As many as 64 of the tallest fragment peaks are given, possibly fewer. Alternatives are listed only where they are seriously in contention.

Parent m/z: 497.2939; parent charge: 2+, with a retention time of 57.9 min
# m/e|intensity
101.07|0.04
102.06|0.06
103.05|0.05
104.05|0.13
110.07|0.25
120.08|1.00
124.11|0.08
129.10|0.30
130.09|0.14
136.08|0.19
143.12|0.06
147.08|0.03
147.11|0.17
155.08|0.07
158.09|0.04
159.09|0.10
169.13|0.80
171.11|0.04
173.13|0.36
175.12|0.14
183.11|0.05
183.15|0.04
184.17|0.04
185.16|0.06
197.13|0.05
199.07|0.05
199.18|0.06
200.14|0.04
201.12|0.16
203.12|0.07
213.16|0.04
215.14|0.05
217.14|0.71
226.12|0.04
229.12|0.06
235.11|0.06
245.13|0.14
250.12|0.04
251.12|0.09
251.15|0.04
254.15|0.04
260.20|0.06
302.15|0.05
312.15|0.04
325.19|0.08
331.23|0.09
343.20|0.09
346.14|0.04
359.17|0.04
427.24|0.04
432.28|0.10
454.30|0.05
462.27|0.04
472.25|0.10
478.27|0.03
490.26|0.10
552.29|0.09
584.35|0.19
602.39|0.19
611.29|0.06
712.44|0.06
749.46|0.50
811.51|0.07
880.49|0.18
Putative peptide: IMFGLTAIK
How sure: 0.99
Modified residues: none | Precursor error: +0.4 ppm | Intensity explained: 49% | Bonds covered: 7 of 8 | Observed mass: 992.573 Da | Residues the ladder does not order: G4-L5
Matched peaks:
immonium M	104.05
immonium F	120.08
y1-H2O+	129.10
y1-NH3+	130.09
internal-GL-CO	143.12
y1+	147.11
internal-GL	171.11
internal-LT-H2O	197.13
internal-LT	215.14
a2+	217.14
b2+	245.13
y2+	260.20
y3+	331.23
internal-GLTA	343.20
y4+	432.28
y6+	602.39
y7+	749.46
y8+	880.49

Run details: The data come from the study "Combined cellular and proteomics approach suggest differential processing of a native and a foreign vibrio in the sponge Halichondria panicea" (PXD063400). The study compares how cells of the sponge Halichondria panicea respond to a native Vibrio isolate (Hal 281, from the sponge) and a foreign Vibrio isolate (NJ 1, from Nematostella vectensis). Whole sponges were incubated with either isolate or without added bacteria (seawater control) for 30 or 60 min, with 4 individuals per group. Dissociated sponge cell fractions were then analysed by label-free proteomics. Recorded for this sample: organism: Halichondria panicea; material: dissociated sponge cells. Peptides were generated by digestion with trypsin. The fragmentation method was HCD, and the measurements were made on Q Exactive Plus.